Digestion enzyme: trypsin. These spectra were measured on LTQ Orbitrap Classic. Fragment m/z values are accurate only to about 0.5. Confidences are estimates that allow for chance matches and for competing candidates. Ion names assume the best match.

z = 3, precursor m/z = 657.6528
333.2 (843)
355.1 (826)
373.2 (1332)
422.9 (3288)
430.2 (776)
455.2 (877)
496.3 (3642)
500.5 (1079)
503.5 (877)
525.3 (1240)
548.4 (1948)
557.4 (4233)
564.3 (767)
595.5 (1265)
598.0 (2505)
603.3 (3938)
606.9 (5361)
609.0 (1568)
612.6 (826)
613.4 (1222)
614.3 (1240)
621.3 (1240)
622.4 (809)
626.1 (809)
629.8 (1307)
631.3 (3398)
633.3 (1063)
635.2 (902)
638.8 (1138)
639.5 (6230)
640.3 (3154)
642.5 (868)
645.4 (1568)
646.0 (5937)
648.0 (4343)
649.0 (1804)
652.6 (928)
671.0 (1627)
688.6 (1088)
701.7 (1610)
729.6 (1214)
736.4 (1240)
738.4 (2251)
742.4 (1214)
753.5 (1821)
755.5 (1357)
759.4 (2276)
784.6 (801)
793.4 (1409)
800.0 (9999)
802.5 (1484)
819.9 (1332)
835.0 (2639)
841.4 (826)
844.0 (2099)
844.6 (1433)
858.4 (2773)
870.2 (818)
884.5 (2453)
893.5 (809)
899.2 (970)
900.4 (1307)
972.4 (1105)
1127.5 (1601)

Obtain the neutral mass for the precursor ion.
1969.937 Da; that is (m/z − 1.00728) times 3.

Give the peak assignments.
333.2 y3
430.2 b9^2+
496.3 y4
500.5 y9^2+
557.4 y10^2+
595.5 y5
606.9 y11^2+
614.3 b6-NH3
631.3 b6
642.5 y12^2+
671.0 y13^2+
729.6 b15-H2O^2+
736.4 y14^2+ or y7-NH3
738.4 b15^2+
753.5 y7
759.4 b8
793.4 y15^2+
819.9 b16^2+
844.0 y16^2+
858.4 b9
893.5 y17^2+
899.2 b18^2+
900.4 y8
972.4 b10

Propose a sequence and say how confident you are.
  GQVTNMGAVNVM[+15.9949]TGVYTGR, 99%

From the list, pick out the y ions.
y3, y4, y5, y7, y8, y9, y10, y11, y12, y13, y15, y16 and y17.

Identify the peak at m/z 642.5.
Assignment for m/z 642.5: y12^2+, i.e. the last 12 residues (AVNVMTGVYTGR), charge 2+.

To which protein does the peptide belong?
Phosphoenolpyruvate carboxykinase (ATP) (pckA, Q8A414), residues 41 to 59.